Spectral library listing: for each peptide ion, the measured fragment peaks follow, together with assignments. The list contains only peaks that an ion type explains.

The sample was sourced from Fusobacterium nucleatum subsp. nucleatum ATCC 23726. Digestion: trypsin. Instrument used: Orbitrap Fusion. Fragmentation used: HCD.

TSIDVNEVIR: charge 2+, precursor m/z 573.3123
158.093=33 = y1-NH3,161.092=258 = a2,171.077=55 = b2-H2O,173.129=133 = internal SI-CO,175.119=247 = y1,187.108=46 = internal DV-CO
189.087=240 = b2,201.124=75 = internal SI,215.103=28 = internal DV,229.119=103 = internal ID,244.093=57 = internal NE,271.177=49 = y2-NH3
284.161=78 = b3-H2O,288.204=62 = y2,316.151=59 = internal SID,329.146=24 = internal DVN,343.162=72 = internal VNE,370.246=20 = y3-NH3
387.272=99 = y3,417.199=58 = b4,458.189=68 = internal DVNE,516.315=79 = y4,613.332=53 = y5-NH3,630.358=737 = y5
729.427=590 = y6,826.444=20 = y7-H2O,827.429=50 = y7-NH3,844.454=999 = y7,957.538=305 = y8,1044.570=67 = y9
Chance of being right: 0.99

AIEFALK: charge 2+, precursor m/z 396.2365
86.097=707 = imm L/I,102.055=26 = imm E,120.081=91 = imm F,129.103=200 = y1-H2O,130.087=140 = y1-NH3,147.113=311 = y1
157.134=999 = a2,185.129=123 = b2,191.118=38 = internal FA-CO,215.140=42 = internal IE-CO,219.113=92 = internal FA,242.187=46 = y2-H2O
243.135=63 = internal IE,249.124=264 = internal EF-CO,259.109=103 = internal EF-H2O,260.198=244 = y2,277.119=309 = internal EF,314.172=10 = b3
330.146=131 = internal EFA-H2O,331.235=136 = y3,332.198=13 = internal FAL,348.156=217 = internal EFA,390.204=29 = internal IEF,433.246=13 = a4
461.241=17 = b4,478.304=93 = y4,589.336=43 = y5-H2O,607.347=87 = y5
Chance of being right: 0.99

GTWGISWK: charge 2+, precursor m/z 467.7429
129.102=237 = y1-H2O,130.087=103 = y1-NH3,131.082=183 = a2,141.066=58 = b2-H2O,143.118=76 = internal GI-CO,147.113=205 = y1
159.077=124 = b2,159.092=999 = imm W,171.113=50 = internal GI,173.129=36 = internal IS-CO,201.124=161 = internal IS,240.135=29 = internal GIS-H2O
244.109=73 = internal WG,246.124=111 = internal SW-CO,258.145=75 = internal GIS,274.119=77 = internal SW,316.166=41 = y2-NH3,327.146=31 = b3-H2O
333.193=211 = y2,420.225=300 = y3,533.310=58 = y4,590.331=316 = y5,776.410=121 = y6
Chance of being right: 0.99